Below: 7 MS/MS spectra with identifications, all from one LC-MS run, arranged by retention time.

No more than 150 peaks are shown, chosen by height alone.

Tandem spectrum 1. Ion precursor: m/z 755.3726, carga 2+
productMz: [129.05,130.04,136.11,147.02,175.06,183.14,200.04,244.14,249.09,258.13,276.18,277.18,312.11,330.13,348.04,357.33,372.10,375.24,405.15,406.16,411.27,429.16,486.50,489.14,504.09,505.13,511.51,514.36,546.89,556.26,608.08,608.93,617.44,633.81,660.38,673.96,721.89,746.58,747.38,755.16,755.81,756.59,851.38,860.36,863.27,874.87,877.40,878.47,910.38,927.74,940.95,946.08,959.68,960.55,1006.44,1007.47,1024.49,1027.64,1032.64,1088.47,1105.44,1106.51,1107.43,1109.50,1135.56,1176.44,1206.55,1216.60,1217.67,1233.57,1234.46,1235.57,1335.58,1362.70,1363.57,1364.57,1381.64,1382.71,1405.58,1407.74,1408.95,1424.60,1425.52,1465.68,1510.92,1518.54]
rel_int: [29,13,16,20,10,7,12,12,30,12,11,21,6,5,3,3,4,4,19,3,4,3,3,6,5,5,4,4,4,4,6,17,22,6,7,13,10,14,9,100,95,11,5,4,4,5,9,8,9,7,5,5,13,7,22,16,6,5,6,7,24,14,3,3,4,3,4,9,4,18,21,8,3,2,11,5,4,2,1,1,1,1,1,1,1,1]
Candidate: YLQVECDRQVEK
Chance of being right: 90%
Other candidates: none in contention
Peak assignments: 129.05 = y(1)-H2O+, 147.02 = y(1)+, 249.09 = a(2)+, 276.18 = y(2)+, 277.18 = b(2)+, 375.24 = y(3)+, 405.15 = b(3)+, 406.16 = b(3)+ iso1, 617.44 = y(10)++, 673.96 = y(11)++, 746.58 = parent-H2O++, 851.38 = b(7)+, 860.36 = y(7)-NH3+, 877.40 = y(7)+, 1006.44 = y(8)+, 1088.47 = y(9)-NH3+, 1105.44 = y(9)+, 1106.51 = y(9)+ iso1, 1135.56 = b(9)+, 1206.55 = a(10)+, 1216.60 = b(10)-H2O+ or y(10)-NH3+, 1233.57 = y(10)+, 1234.46 = b(10)+, 1235.57 = b(10)+ iso1, 1335.58 = a(11)+, 1363.57 = b(11)+, 1364.57 = b(11)+ iso1

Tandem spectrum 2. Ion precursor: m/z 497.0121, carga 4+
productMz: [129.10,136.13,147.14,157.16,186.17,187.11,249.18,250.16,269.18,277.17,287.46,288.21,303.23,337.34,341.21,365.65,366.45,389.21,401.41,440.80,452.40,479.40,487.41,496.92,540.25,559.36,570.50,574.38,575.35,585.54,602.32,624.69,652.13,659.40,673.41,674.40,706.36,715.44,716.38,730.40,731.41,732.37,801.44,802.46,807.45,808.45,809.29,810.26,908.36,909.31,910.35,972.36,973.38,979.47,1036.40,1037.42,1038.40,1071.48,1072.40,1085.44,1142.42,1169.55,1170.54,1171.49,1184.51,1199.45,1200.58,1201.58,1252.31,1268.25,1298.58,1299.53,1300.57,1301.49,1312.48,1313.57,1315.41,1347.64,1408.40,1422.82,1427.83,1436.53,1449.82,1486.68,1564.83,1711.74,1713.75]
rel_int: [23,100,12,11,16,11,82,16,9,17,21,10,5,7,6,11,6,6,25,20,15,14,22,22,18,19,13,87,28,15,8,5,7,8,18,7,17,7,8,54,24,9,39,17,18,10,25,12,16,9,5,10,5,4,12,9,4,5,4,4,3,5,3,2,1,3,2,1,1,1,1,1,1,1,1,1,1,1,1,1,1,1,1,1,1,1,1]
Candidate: LYAAMHEPDGVAGVSAIRK
Chance of being right: 99%
Other candidates: none in contention
Share of listed intensity explained: 62%
Peak assignments: 129.10 = y(1)-H2O+, 136.13 = Y immonium, 147.14 = y(1)+, 249.18 = a(2)+, 277.17 = b(2)+, 303.23 = y(2)+, 337.34 = y(6)++, 365.65 = y(7)++, 401.41 = y(8)++, 479.40 = y(10)++, 487.41 = y(4)+, 570.50 = y(17)+++, 574.38 = y(5)+, 575.35 = y(5)+ iso1, 585.54 = y(12)++, 624.69 = y(18)+++, 659.40 = a(6)+, 673.41 = y(6)+, 674.40 = y(6)+ iso1, 706.36 = b(14)++, 730.40 = y(7)+, 731.41 = y(7)+ iso1, 801.44 = y(8)+, 802.46 = y(8)+ iso1, 1085.44 = b(10)+, 1169.55 = y(12)+, 1170.54 = y(12)+ iso1, 1184.51 = b(11)+

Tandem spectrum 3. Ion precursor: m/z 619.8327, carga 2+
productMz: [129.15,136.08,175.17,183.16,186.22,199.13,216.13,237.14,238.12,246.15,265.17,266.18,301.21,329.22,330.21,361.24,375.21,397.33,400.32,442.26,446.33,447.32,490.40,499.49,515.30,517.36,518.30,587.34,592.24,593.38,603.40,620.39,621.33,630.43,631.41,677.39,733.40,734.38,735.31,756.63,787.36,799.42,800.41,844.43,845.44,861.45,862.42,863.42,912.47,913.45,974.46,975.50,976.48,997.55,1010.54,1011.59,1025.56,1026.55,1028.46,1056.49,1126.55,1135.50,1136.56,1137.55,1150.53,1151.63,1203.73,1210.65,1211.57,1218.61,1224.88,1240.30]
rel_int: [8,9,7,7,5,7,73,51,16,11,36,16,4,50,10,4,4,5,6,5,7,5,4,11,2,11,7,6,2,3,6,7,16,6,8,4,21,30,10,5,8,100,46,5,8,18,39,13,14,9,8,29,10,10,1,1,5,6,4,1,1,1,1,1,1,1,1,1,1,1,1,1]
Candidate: TYIQCIAAISR
Chance of being right: 90%
Other candidates: none in contention
Peak assignments: 136.08 = Y immonium, 175.17 = y(1)+, 237.14 = a(2)+, 265.17 = b(2)+, 375.21 = y(3)+, 446.33 = y(4)+, 517.36 = y(5)+, 592.24 = b(5)-NH3+, 630.43 = y(6)+, 733.40 = y(7)+, 844.43 = y(8)-NH3+, 861.45 = y(8)+, 974.46 = y(9)+

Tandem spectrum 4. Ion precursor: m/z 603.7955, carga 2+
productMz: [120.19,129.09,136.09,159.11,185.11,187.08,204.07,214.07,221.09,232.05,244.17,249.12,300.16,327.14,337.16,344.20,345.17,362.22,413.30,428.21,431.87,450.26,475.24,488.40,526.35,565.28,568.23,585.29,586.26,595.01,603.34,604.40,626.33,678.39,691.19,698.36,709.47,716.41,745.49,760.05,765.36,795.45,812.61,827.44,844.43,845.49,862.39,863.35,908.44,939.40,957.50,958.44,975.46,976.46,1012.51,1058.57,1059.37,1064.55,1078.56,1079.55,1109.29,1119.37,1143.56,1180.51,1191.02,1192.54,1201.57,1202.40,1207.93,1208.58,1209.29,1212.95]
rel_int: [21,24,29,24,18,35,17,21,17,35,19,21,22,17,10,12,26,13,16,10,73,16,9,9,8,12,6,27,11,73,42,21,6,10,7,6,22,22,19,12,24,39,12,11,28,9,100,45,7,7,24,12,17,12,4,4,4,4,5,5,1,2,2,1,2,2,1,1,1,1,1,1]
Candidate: QCLPSLDLSCK
Chance of being right: 90%
Other candidates: none in contention
Peak assignments: 129.09 = y(1)-H2O+, 204.07 = a(2)+, 214.07 = b(2)-H2O+, 232.05 = b(2)+, 327.14 = b(3)-H2O+, 337.16 = y(3)+, 345.17 = b(3)+, 431.87 = y(8)++, 450.26 = y(4)+, 488.40 = y(9)++, 565.28 = y(5)+, 595.01 = parent-H2O++, 678.39 = y(6)+, 765.36 = y(7)+, 844.43 = y(8)-H2O+, 845.49 = y(8)-H2O+ iso1, 862.39 = y(8)+, 863.35 = y(8)+ iso1, 939.40 = b(9)-H2O+, 957.50 = b(9)+, 975.46 = y(9)+, 976.46 = y(9)+ iso1, 1078.56 = y(10)+

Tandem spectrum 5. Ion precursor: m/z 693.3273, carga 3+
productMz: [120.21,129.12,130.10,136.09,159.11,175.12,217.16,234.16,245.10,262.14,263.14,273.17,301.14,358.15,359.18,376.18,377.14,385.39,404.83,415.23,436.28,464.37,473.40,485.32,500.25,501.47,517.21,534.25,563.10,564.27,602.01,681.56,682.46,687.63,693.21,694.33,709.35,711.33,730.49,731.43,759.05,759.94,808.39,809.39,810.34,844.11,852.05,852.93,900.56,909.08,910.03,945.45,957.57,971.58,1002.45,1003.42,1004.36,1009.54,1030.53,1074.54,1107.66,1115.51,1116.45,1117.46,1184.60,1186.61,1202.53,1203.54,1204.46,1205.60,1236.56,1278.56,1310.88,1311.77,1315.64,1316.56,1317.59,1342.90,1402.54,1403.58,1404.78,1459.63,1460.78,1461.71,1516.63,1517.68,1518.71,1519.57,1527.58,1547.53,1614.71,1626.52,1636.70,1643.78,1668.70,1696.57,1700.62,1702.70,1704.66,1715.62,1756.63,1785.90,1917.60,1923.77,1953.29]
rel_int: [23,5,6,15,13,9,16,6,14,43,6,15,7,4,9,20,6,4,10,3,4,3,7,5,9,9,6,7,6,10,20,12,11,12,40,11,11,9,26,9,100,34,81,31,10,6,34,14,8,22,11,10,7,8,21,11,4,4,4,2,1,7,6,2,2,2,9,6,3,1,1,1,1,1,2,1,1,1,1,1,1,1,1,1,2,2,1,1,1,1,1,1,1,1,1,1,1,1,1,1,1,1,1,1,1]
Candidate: FNNWGGSLSLGHPFGATGCR
Chance of being right: 90%
Other candidates: none in contention
Peak assignments: 120.21 = F immonium, 159.11 = W immonium, 175.12 = y(1)+, 234.16 = a(2)+, 245.10 = b(2)-NH3+, 262.14 = b(2)+, 358.15 = b(3)-H2O+, 359.18 = b(3)-NH3+, 376.18 = b(3)+, 377.14 = b(3)+ iso1, 404.83 = y(8)++, 436.28 = y(4)+, 473.40 = y(9)++, 534.25 = a(4)+, 564.27 = y(6)+, 602.01 = y(12)++, 687.63 = parent-H2O+++, 711.33 = y(7)+, 730.49 = y(15)++, 759.05 = y(16)++, 808.39 = y(8)+, 809.39 = y(8)+ iso1, 852.05 = y(17)++, 909.08 = y(18)++, 945.45 = y(9)+, 1002.45 = y(10)+, 1003.42 = y(10)+ iso1, 1202.53 = y(12)+, 1203.54 = y(12)+ iso1, 1315.64 = y(13)+, 1316.56 = y(13)+ iso1

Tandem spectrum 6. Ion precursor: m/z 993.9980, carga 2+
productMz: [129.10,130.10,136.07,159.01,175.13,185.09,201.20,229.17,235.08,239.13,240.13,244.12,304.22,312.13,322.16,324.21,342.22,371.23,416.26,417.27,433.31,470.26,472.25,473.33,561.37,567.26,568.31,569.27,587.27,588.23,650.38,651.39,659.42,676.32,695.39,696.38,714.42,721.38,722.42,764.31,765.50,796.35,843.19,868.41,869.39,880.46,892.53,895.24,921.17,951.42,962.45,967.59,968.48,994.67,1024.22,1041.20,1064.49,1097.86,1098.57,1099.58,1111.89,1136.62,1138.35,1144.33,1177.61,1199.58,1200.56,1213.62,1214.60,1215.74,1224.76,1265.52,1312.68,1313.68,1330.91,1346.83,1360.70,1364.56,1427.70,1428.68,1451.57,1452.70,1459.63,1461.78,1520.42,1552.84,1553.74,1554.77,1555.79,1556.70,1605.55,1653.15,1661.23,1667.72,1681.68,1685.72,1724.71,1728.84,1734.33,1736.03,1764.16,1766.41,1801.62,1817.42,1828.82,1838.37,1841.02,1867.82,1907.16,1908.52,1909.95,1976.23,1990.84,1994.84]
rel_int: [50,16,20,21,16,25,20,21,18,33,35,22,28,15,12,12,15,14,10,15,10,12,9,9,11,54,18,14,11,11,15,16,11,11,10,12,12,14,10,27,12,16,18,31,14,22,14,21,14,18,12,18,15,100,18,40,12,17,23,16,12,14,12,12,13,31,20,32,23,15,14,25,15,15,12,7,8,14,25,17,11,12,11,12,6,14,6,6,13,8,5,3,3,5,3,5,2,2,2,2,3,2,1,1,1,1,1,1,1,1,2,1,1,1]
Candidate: SFSLTSVELQMLTNSCVK
Chance of being right: 90%
Other candidates: none in contention
Peak assignments: 129.10 = y(1)-H2O+, 235.08 = b(2)+, 322.16 = b(3)+, 417.27 = b(4)-H2O+, 651.39 = y(6)+, 764.31 = y(7)+, 765.50 = y(7)+ iso1, 895.24 = y(8)+, 1064.49 = a(10)+, 1136.62 = y(10)+, 1265.52 = y(11)+, 1364.56 = y(12)+, 1451.57 = y(13)+, 1452.70 = y(13)+ iso1, 1552.84 = y(14)+, 1553.74 = y(14)+ iso1, 1724.71 = b(16)-NH3+

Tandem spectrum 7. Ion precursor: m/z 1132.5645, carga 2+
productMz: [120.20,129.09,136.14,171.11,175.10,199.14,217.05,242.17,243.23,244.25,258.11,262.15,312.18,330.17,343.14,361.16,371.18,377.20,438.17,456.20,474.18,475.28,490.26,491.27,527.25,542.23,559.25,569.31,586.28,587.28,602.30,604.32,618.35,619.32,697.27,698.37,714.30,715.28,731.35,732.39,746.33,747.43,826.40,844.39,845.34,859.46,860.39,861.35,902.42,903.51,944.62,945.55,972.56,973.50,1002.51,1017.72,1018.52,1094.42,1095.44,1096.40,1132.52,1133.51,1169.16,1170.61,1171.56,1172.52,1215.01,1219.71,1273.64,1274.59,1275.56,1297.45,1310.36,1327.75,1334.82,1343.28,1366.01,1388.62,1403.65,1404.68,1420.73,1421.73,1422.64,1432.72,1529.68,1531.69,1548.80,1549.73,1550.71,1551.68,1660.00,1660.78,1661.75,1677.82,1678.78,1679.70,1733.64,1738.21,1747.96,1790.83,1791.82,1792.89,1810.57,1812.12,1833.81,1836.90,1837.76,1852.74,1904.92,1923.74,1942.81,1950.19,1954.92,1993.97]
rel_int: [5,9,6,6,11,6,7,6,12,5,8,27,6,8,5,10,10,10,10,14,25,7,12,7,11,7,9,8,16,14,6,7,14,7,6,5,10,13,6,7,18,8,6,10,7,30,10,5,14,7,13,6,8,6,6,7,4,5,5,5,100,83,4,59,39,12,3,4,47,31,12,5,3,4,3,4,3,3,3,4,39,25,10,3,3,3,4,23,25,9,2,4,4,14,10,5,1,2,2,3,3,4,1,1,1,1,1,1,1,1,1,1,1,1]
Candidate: IGSSELQEFCPTILQQLDSR
Chance of being right: 90%
Other candidates: none in contention
Peak assignments: 120.20 = F immonium, 171.11 = b(2)+, 175.10 = y(1)+, 258.11 = b(3)+, 262.15 = y(2)+, 377.20 = y(3)+, 456.20 = b(5)-H2O+, 474.18 = b(5)+, 475.28 = b(5)+ iso1, 490.26 = y(4)+, 559.25 = a(6)+, 569.31 = b(6)-H2O+, 586.28 = y(10)++, 587.28 = b(6)+, 618.35 = y(5)+, 619.32 = y(5)+ iso1, 697.27 = b(7)-H2O+, 715.28 = b(7)+, 746.33 = y(6)+, 747.43 = y(6)+ iso1, 826.40 = b(8)-H2O+, 844.39 = b(8)+, 845.34 = b(8)+ iso1, 859.46 = y(7)+, 860.39 = y(7)+ iso1, 972.56 = y(8)+, 1094.42 = b(10)+, 1170.61 = y(10)+, 1171.56 = y(10)+ iso1, 1273.64 = y(11)+, 1274.59 = y(11)+ iso1, 1388.62 = b(13)-NH3+, 1403.65 = y(12)-NH3+, 1420.73 = y(12)+, 1421.73 = y(12)+ iso1, 1531.69 = y(13)-H2O+, 1549.73 = y(13)+, 1550.71 = y(13)+ iso1, 1660.78 = y(14)-NH3+, 1661.75 = y(14)-NH3+ iso1, 1677.82 = y(14)+, 1678.78 = y(14)+ iso1, 1790.83 = y(15)+, 1791.82 = y(15)+ iso1

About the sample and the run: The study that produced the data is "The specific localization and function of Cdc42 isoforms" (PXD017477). Sampled organism(s): Homo sapiens. The study asks whether the two splice isoforms of CDC42, the ubiquitous (CDC42u) and the brain isoform (CDC42b), bind different partners. GFP-tagged constitutively active forms of each isoform, and a GFP-only control, were expressed in HEK cells and pulled down with GFP-Trap beads. Co-precipitated proteins were identified by LC-MS/MS with 4 replicates per condition. The sample: strain: HEK; material: cell lysate; extract: GFP-Trap immunoprecipitation, on-bead trypsin/LysC digest; time: 2 days after transfection. The proteins underwent trypsin digestion. The spectra come from Orbitrap Fusion, and fragmentation was by HCD. MS2 resolution: low (0.5 m/z tolerance).